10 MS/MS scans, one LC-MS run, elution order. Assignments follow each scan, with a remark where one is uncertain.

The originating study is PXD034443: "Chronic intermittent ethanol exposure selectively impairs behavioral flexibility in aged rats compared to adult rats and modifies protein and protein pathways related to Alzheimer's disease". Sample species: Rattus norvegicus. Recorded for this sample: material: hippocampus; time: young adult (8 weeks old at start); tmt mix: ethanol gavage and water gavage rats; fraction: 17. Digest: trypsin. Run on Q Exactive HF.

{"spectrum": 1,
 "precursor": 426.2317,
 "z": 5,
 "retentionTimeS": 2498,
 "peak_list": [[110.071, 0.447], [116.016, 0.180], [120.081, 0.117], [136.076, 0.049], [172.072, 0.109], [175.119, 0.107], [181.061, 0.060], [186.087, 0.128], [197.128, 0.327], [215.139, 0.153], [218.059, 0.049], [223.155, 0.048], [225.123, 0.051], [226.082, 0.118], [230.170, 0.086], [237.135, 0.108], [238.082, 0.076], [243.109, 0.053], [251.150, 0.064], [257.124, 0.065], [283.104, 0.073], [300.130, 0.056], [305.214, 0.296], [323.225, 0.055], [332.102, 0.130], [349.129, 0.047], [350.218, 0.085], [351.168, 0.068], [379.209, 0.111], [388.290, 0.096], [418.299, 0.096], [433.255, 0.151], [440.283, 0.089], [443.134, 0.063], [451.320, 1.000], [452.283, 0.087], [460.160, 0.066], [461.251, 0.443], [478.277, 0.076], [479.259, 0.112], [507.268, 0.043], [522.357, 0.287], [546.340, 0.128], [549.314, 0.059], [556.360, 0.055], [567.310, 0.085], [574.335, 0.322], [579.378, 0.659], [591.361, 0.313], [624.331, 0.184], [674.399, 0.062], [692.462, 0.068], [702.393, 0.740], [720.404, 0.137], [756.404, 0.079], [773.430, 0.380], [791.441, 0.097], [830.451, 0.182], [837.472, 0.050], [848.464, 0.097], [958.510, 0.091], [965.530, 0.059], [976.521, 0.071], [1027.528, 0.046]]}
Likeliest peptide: EIVHIQAGQC(cam)GNQIGAK(tmtpro) - low; or EIVHLQAGQC(cam)GNQIGAK(tmtpro) - low
Observed mass: 2126.122 Da
Annotation, taking the likeliest candidate: 110.071 immonium H | 172.072 internal GN | 186.087 internal GQ | 215.139 a2 | 218.059 internal C(cam)G | 223.155 internal HI-CO | 225.123 b2-H2O | 237.135 internal VH | 243.109 internal NQ | 251.150 internal HI | 257.124 internal QAG | 300.130 internal GNQ | 305.214 tag ion | 332.102 internal C(cam)GN | 350.218 internal IVH | 379.209 internal HIQ | 451.320 y1 | 460.160 internal QC(cam)GN | 461.251 b4-H2O | 478.277 internal VHIQ | 479.259 b4 | 522.357 y2 | 574.335 b5-H2O | 579.378 y3 | 692.462 y4 | 702.393 b6-H2O | 720.404 b6 | 773.430 b7-H2O | 791.441 b7 | 830.451 b8-H2O | 848.464 b8 | 958.510 b9-H2O | 976.521 b9

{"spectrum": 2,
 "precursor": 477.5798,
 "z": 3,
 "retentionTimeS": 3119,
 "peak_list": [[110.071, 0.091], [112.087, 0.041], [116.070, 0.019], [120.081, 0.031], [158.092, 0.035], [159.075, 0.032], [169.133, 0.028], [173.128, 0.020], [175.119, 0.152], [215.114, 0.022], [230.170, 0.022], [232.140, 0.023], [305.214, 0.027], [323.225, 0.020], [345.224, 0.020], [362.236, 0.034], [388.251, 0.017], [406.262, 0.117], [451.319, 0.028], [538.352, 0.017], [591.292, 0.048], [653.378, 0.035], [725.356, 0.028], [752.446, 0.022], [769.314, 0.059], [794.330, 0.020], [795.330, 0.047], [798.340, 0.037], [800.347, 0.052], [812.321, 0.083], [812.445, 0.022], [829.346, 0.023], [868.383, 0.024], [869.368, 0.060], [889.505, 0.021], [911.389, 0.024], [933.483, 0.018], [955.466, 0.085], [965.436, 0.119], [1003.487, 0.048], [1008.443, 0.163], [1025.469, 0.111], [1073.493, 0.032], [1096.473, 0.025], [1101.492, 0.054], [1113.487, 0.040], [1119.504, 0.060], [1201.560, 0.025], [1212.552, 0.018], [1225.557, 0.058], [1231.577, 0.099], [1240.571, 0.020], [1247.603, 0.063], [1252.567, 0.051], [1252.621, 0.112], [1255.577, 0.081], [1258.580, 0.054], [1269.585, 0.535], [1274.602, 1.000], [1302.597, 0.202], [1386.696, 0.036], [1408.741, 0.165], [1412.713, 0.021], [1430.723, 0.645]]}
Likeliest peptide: (tmtpro)-TPVSEDMLGR plus a sodium ion in place of a proton (+21.982 Da), site not determined - high
Observed mass: 1429.718 Da
Annotation: 112.087 immonium R-NH3 | 158.092 y1-NH3 | 175.119 y1 | 215.114 y2-NH3 | 232.140 y2 | 305.214 tag ion | 345.224 y3 | 406.262 b1 | 591.292 y5 | 812.321 y7-NH3 | 829.346 y7 | 911.389 y8-NH3 | 955.466 b6 | 1008.443 y9-NH3 | 1025.469 y9 | 1430.723 p

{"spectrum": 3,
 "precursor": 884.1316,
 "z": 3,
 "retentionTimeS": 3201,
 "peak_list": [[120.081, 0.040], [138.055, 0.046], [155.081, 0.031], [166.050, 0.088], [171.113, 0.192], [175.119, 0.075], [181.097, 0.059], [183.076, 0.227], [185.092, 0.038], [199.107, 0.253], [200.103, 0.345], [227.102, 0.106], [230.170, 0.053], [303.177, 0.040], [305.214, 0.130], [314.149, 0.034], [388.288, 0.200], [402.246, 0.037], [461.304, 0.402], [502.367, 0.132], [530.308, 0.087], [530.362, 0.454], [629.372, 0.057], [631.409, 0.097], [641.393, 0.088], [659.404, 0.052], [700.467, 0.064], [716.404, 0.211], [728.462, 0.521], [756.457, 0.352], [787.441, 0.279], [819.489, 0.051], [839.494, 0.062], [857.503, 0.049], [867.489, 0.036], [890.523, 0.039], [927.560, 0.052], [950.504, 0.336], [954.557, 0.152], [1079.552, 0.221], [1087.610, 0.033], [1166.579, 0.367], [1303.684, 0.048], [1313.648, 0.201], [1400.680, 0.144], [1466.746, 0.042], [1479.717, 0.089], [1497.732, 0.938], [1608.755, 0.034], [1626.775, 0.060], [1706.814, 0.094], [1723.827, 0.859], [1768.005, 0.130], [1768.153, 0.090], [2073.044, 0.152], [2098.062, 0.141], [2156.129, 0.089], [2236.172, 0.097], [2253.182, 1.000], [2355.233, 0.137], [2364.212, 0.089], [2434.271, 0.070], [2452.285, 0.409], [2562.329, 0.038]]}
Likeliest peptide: AQPTPK(tmtpro)PEPSFSEYASVQVQR - very high
Error: +0.2 ppm
Cleavages seen: 18 of 20
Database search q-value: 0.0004
Observed mass: 2649.373 Da
Order not fixed by the main ion series: A1-Q2, P3-T4
Annotation: 120.081 immonium F | 171.113 internal PT-CO | 175.119 y1 | 181.097 internal PT-H2O | 183.076 b2-NH3 | 185.092 internal PS | 199.107 internal PT | 200.103 b2 | 227.102 internal PE | 303.177 y2 | 305.214 tag ion | 402.246 y3 | 502.367 internal PK(tmtpro)-CO | 530.308 y4 | 530.362 internal PK(tmtpro) | 629.372 y5 | 631.409 internal TPK(tmtpro) | 641.393 internal K(tmtpro)PE-H2O | 659.404 internal K(tmtpro)PE | 716.404 y6 | 728.462 internal PTPK(tmtpro) | 756.457 internal PK(tmtpro)PE | 787.441 y7 | 927.560 b6 | 950.504 y8 | 954.557 internal PTPK(tmtpro)PE | 1079.552 y9 | 1166.579 y10 | 1313.648 y11 | 1400.680 y12 | 1479.717 y13-H2O | 1497.732 y13 | 1608.755 y14-H2O | 1626.775 y14 | 1706.814 y15-NH3 | 1723.827 y15 | 2156.129 y16 | 2236.172 y17-NH3 | 2253.182 y17 | 2434.271 y19-NH3 | 2562.329 y20-NH3

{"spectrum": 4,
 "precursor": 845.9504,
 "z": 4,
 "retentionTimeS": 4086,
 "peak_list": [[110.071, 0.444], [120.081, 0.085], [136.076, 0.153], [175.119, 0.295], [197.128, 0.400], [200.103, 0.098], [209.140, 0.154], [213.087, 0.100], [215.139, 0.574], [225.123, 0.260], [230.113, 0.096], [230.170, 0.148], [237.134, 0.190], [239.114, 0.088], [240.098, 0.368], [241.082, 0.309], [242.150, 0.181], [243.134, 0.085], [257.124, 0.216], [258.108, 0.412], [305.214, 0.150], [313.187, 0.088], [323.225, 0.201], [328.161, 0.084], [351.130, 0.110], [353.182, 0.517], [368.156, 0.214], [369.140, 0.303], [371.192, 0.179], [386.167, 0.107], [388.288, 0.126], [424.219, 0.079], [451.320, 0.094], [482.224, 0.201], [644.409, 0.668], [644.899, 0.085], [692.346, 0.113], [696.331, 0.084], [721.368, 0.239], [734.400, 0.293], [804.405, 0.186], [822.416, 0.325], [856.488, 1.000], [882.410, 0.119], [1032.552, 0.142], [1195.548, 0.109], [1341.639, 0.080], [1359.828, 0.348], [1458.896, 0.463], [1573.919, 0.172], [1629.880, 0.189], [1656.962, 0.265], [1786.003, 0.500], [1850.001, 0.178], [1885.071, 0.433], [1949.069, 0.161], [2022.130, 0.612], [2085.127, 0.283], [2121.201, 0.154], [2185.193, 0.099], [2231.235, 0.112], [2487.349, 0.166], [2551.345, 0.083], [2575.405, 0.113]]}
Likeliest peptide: ELQEQLAQQQVHVEM(ox)DVAK(tmtpro)PDLTAALR - high
Error: -0.2 ppm
Cleavages seen: 12 of 26
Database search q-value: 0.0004
Source protein: Glial fibrillary acidic protein (Gfap, P47819)
Protein's organism: Rattus norvegicus
Observed mass: 3379.772 Da
Order not fixed by the main ion series: E1-L2, E4-Q10, V11-H12, E14-M15, P20-D21, L22-L26
Annotation: 110.071 immonium H | 175.119 y1 | 200.103 internal AQ | 209.140 internal VH-CO | 213.087 internal PD | 215.139 a2 | 225.123 b2-H2O | 230.113 internal QE-CO | 237.134 internal VH | 240.098 internal QE-H2O | 242.150 internal LQ | 243.134 b2 | 257.124 internal QQ | 258.108 internal QE | 305.214 tag ion | 313.187 internal QLA | 328.161 internal AQQ | 353.182 b3-H2O | 368.156 internal QEQ-H2O | 371.192 b3 | 386.167 internal QEQ | 482.224 b4-H2O | 644.409 y6 | 644.899 y9²⁺ | 856.488 y8 | 1359.828 y10 | 1458.896 y11 | 1573.919 y12 | 1656.962 y13-CH4SO | 1786.003 y14-CH4SO | 1850.001 y14 | 1885.071 y15-CH4SO | 1949.069 y15 | 2022.130 y16-CH4SO | 2121.201 y17-CH4SO | 2185.193 y17 | 2551.345 y20-H2O

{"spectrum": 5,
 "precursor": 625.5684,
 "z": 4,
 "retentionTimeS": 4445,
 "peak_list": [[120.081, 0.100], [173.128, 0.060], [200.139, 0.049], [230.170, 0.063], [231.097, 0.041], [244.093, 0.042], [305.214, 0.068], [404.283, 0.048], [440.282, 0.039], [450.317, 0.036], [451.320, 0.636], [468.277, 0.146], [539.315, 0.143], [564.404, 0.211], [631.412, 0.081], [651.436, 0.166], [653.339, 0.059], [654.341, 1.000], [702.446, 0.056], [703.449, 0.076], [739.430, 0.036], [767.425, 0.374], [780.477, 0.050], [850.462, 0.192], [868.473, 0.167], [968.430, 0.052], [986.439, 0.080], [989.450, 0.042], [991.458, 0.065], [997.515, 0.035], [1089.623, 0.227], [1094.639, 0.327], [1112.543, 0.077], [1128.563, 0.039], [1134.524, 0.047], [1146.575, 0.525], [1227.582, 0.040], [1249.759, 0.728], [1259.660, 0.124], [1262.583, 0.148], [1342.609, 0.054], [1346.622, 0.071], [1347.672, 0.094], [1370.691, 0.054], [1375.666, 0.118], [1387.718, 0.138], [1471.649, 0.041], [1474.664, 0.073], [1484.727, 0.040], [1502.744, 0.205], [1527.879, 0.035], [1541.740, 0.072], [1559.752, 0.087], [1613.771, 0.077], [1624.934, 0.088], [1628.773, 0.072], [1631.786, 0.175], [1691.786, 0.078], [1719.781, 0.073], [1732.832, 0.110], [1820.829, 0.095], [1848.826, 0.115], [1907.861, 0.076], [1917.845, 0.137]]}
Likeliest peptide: (tmtpro)-YADLTEDQLPSC(cam)ESLK(tmtpro) with a sodium ion in place of a proton (+21.982 Da); the site is not settled - high
Source protein: Phosphoglycerate mutase 1 (Pgam1, P25113)
Protein's organism: Rattus norvegicus
Observed mass: 2498.244 Da
Annotation: 231.097 internal TE | 305.214 tag ion | 440.282 a1 | 451.320 y1 | 468.277 b1 | 539.315 b2 | 564.404 y2 | 651.436 y3 | 654.341 b3 | 739.430 a4 | 767.425 b4 | 780.477 y4 | 850.462 b5-H2O | 868.473 b5 | 997.515 b6 | 1134.524 b7 | 1262.583 b8 | 1347.672 a9 | 1375.666 b9 | 1484.727 y10-H2O | 1502.744 y10 | 1541.740 b11-H2O | 1559.752 b11 | 1613.771 y11-H2O | 1631.786 y11 | 1691.786 a12 | 1719.781 b12 | 1732.832 y12 | 1820.829 a13 | 1848.826 b13 | 1917.845 b14-H2O

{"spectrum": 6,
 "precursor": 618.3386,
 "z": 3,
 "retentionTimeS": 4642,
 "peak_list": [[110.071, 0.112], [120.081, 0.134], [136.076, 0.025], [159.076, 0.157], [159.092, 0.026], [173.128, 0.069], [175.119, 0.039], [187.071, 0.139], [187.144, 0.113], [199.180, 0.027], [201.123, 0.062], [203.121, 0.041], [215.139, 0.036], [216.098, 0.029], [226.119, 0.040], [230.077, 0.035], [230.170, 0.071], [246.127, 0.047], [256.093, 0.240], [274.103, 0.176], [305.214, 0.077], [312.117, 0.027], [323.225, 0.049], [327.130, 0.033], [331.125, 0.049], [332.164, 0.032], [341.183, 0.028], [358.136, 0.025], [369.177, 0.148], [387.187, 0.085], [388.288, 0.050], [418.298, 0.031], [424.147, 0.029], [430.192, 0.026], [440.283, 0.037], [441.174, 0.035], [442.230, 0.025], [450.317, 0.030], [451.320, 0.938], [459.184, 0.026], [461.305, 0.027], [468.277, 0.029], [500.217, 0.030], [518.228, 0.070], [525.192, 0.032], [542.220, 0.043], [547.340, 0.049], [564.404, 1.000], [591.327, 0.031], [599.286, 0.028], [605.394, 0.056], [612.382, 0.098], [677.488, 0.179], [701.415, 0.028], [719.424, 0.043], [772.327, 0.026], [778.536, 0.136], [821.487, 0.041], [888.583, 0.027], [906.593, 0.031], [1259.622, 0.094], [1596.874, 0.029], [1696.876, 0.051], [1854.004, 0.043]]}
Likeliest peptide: DASLMVTNDGATILK(tmtpro) - very high
Error: +0.2 ppm
Cleavages seen: 9 of 14
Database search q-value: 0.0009
Source protein: T-complex protein 1 subunit beta (Cct2, Q5XIM9)
Protein's organism: Rattus norvegicus
Observed mass: 1851.994 Da
Order not fixed by the main ion series: D1-A2, V6-D9, G10-A11
Annotation: 159.076 a2 | 173.128 internal SL-CO | 187.071 b2 | 187.144 internal TI-CO | 201.123 internal SL | 215.139 internal TI | 216.098 internal TN | 230.077 internal ND | 256.093 b3-H2O | 274.103 b3 | 305.214 tag ion | 331.125 internal TND | 332.164 internal SLM | 358.136 internal NDGA | 369.177 b4-H2O | 387.187 b4 | 430.192 internal VTND | 451.320 y1 | 500.217 b5-H2O | 518.228 b5 | 564.404 y2 | 599.286 b6-H2O | 677.488 y3 | 778.536 y4 | 888.583 y6-H2O | 906.593 y6

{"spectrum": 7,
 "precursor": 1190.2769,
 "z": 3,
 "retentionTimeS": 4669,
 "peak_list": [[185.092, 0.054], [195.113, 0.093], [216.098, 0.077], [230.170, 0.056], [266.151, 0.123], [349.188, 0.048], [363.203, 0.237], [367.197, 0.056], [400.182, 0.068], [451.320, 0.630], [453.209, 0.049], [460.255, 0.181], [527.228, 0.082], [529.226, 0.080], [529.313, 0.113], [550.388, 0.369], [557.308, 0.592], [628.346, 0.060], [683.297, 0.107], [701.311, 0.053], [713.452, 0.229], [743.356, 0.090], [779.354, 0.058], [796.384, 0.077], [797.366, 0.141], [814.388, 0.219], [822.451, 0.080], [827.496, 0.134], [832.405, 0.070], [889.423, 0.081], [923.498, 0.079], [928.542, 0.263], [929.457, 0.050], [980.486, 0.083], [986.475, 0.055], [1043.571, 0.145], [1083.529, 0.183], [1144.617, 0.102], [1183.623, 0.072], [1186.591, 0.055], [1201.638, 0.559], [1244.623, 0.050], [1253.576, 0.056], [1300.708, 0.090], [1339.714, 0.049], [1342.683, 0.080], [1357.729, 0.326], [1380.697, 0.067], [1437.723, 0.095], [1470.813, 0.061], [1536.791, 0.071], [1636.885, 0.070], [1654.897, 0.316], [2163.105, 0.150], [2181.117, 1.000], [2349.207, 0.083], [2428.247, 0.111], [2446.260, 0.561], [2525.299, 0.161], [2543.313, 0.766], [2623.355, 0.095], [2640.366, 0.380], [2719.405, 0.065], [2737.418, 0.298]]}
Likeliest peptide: NTTTELTAPPPPPAPPATC(cam)PSLGVGTDTNYVK(tmtpro) - very high
Error: -0.1 ppm
Cleavages seen: 19 of 31
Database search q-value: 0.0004
Source protein: Disks large-associated protein 4 (Dlgap4, P97839)
Protein's organism: Rattus norvegicus
Observed mass: 3567.809 Da
Order not fixed by the main ion series: N1-T2, T3-A8, P13-A14, P15-C19, P20-S21
Annotation: 185.092 internal PS | 195.113 internal PP | 216.098 b2 | 266.151 internal APP | 363.203 internal APPP | 367.197 internal TAPP | 400.182 b4-H2O | 451.320 y1 | 460.255 internal PPPPA | 527.228 internal PPATC(cam) | 529.226 b5-H2O | 550.388 y2 | 557.308 internal PPPPPA | 713.452 y3 | 743.356 b7-H2O | 814.388 b8-H2O | 827.496 y4 | 832.405 b8 | 928.542 y5 | 929.457 b9 | 1043.571 y6 | 1144.617 y7 | 1183.623 y8-H2O | 1201.638 y8 | 1300.708 y9 | 1339.714 y10-H2O | 1357.729 y10 | 1470.813 y11 | 1636.885 y13-H2O | 1654.897 y13 | 2163.105 y18-H2O | 2181.117 y18 | 2349.207 y20 | 2428.247 y21-H2O | 2446.260 y21 | 2525.299 y22-H2O | 2543.313 y22 | 2623.355 y23-NH3 | 2640.366 y23 | 2719.405 y24-H2O | 2737.418 y24

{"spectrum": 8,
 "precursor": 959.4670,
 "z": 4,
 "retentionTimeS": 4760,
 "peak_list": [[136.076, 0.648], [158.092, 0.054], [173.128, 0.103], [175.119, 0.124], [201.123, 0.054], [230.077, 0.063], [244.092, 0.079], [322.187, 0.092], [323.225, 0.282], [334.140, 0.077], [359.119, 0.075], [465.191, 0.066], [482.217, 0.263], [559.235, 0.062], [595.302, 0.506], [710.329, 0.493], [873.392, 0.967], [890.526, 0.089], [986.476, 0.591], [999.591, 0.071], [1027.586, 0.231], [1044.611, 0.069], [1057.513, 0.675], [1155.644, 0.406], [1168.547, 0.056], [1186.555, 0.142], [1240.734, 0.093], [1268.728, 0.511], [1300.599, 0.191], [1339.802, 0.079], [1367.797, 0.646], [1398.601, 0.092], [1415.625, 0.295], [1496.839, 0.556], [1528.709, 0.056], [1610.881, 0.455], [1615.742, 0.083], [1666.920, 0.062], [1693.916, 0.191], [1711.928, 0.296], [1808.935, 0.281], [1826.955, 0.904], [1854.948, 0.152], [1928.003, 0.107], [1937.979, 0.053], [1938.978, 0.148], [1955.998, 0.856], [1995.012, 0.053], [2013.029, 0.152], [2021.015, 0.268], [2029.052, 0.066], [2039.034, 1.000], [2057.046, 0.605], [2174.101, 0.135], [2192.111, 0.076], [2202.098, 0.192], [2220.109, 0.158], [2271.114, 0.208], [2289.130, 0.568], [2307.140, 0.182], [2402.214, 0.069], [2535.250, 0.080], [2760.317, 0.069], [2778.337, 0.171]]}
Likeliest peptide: (tmtpro)-NATLSVHQLVENTDETYSIDNEALYDIC(cam)FR - very high
Error: +0.3 ppm
Cleavages seen: 24 of 29
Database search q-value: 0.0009
Observed mass: 3833.839 Da
Order not fixed by the main ion series: N1-V6
Annotation: 136.076 immonium Y | 158.092 y1-NH3 | 173.128 internal LS-CO | 175.119 y1 | 201.123 internal LS | 230.077 internal DN | 244.092 internal EN | 322.187 y2 | 359.119 internal DNE | 465.191 y3-NH3 | 482.217 y3 | 595.302 y4 | 710.329 y5 | 873.392 y6 | 890.526 b6 | 986.476 y7 | 999.591 a7 | 1027.586 b7 | 1057.513 y8 | 1155.644 b8 | 1168.547 y9-H2O | 1186.555 y9 | 1240.734 a9 | 1268.728 b9 | 1300.599 y10 | 1339.802 a10 | 1367.797 b10 | 1398.601 y11-NH3 | 1415.625 y11 | 1496.839 b11 | 1528.709 y12 | 1610.881 b12 | 1615.742 y13 | 1693.916 b13-H2O | 1711.928 b13 | 1808.935 b14-H2O | 1826.955 b14 | 1928.003 a15 | 1937.979 b15-H2O | 1938.978 b15-NH3 | 1955.998 b15 | 2029.052 a16 | 2039.034 b16-H2O | 2057.046 b16 | 2192.111 a17 | 2202.098 b17-H2O | 2220.109 b17 | 2289.130 b18-H2O | 2307.140 b18 | 2402.214 b19-H2O | 2535.250 b20 | 2760.317 b22-H2O | 2778.337 b22

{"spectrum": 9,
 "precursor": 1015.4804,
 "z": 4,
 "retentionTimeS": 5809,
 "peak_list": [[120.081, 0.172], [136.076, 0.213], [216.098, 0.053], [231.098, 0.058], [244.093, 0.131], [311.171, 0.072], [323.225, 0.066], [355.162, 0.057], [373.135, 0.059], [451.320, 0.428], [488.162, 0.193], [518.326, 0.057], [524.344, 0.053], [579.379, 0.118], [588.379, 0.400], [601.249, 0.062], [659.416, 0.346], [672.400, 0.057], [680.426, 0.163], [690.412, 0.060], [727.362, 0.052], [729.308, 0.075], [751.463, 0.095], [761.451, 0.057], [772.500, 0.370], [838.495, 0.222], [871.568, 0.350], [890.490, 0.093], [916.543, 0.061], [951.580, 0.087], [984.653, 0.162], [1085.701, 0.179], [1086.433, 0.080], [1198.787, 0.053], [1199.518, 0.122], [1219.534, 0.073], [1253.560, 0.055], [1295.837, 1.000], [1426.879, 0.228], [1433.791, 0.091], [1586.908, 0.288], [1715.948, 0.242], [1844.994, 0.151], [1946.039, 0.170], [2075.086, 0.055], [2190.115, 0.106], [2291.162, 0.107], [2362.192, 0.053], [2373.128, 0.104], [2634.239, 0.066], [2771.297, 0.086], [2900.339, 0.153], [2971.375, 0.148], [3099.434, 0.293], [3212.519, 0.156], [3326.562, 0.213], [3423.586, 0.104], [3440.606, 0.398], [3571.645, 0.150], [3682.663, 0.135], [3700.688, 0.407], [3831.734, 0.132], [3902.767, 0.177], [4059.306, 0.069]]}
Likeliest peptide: NEEDIGAGDQGLMFGYATDETEEC(cam)MPLTIVLAHK(tmtpro) - very high
Error: +0.1 ppm
Cleavages seen: 25 of 33
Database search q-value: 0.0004
Observed mass: 4057.892 Da
Order not fixed by the main ion series: N1-E2, G6-A7, G8-G11, M13-Y16
Annotation: 120.081 immonium F | 136.076 immonium Y | 216.098 a2 | 231.098 internal ET | 244.093 b2 | 373.135 b3 | 451.320 y1 | 488.162 b4 | 524.344 internal PLTIV | 588.379 y2 | 601.249 b5 | 659.416 y3 | 729.308 b7 | 772.500 y4 | 871.568 y5 | 984.653 y6 | 1085.701 y7 | 1086.433 b11 | 1198.787 y8 | 1199.518 b12 | 1295.837 y9 | 1426.879 y10 | 1586.908 y11 | 1715.948 y12 | 1844.994 y13 | 1946.039 y14 | 2075.086 y15 | 2190.115 y16 | 2291.162 y17 | 2362.192 y18

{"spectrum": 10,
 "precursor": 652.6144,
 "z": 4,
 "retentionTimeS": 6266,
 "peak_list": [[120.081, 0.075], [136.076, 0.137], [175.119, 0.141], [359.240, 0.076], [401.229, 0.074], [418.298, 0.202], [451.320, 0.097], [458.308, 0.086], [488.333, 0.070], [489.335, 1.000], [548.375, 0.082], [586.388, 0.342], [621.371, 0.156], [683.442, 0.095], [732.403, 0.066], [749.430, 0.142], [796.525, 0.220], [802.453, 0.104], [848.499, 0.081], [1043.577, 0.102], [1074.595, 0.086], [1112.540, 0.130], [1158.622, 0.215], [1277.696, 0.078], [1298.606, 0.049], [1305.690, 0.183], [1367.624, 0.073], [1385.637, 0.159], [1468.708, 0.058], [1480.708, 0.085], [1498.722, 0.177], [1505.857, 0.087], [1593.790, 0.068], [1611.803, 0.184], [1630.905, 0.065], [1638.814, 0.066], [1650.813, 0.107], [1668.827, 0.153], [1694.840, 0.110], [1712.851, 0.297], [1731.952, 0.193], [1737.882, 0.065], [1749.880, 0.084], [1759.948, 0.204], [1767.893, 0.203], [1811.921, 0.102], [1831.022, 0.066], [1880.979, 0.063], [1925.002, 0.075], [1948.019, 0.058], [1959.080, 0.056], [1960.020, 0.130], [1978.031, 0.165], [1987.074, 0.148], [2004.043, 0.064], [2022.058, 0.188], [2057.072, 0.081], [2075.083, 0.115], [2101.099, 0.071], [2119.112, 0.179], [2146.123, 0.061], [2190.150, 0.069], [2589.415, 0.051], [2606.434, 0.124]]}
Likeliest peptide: (tmtpro)-LAPPLVTLLSGEPEVQYVALR with a calcium ion in place of two protons (+37.947 Da) (unlocalised) - high
Source protein: AP-2 complex subunit beta (Ap2b1, P62944)
Protein's organism: Rattus norvegicus
Observed mass: 2606.428 Da
Annotation: 136.076 immonium Y | 175.119 y1 | 359.240 y3 | 418.298 b1 | 458.308 y4 | 489.335 b2 | 586.388 b3 | 621.371 y5 | 683.442 b4 | 732.403 y6-NH3 | 749.430 y6 | 796.525 b5 | 848.499 y7 | 1074.595 y9 | 1298.606 y11 | 1367.624 y12-H2O | 1385.637 y12 | 1480.708 y13-H2O | 1498.722 y13 | 1593.790 y14-H2O | 1611.803 y14 | 1630.905 b13 | 1694.840 y15-H2O | 1712.851 y15 | 1731.952 a14 | 1759.948 b14 | 1811.921 y16 | 1925.002 y17 | 1959.080 a16 | 1987.074 b16 | 2004.043 y18-H2O | 2022.058 y18 | 2101.099 y19-H2O | 2119.112 y19 | 2190.150 y20